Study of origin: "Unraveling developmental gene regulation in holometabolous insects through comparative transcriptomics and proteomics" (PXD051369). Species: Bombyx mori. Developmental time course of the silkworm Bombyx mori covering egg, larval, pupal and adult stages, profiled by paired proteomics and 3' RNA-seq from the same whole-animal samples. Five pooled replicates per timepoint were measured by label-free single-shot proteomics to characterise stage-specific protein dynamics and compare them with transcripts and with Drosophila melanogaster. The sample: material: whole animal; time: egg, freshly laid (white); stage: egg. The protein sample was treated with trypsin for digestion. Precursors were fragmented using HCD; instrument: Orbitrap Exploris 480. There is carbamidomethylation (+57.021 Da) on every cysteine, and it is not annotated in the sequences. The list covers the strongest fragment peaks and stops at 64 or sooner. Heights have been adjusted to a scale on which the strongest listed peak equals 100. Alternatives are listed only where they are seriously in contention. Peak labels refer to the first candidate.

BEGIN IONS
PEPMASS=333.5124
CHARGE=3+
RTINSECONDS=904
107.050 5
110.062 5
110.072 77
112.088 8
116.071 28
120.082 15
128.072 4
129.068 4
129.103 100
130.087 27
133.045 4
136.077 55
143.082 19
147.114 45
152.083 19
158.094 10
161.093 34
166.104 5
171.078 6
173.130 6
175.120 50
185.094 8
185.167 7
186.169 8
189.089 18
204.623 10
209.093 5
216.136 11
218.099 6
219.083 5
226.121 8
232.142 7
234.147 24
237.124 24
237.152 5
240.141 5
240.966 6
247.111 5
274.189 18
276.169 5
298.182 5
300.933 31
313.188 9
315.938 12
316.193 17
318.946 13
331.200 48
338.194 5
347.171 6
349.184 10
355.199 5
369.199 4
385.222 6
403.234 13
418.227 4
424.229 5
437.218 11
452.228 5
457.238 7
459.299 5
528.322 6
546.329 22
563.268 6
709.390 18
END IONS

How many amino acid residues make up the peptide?
9 residues.

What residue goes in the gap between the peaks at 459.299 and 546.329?
Gap 87.030: serine (S), residue mass 87.032.

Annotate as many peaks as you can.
{"129.103": "y1-18", "130.087": "y1-17", "136.077": "imm(Y)", "147.114": "y1", "161.093": "a2", "166.104": "y3^2", "171.078": "b2-18", "189.089": "b2", "216.136": "y2-18", "234.147": "y2", "313.188": "y3-18", "331.200": "y3", "355.199": "y6^2", "459.299": "y4", "528.322": "y5-18", "546.329": "y5", "709.390": "y6"}

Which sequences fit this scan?
TSTYSKPSK
Certainty: 99%